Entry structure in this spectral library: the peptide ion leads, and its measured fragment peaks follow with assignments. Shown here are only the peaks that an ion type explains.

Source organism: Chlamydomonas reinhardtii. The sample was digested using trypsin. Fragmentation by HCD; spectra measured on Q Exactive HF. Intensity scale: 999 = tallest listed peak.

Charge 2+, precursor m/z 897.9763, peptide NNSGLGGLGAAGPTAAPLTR
1309.71 | 898 = y15
1252.68 | 272 = y14
1195.67 | 277 = y13
1082.59 | 999 = y12
954.55 | 882 = y10
883.50 | 858 = y9
826.48 | 343 = y8
557.34 | 316 = y5
486.30 | 626 = y4
373.15 | 229 = b4
355.13 | 247 = b4-H2O
229.09 | 502 = b2
212.07 | 227 = b2-NH3
175.12 | 427 = y1
Confidence: very high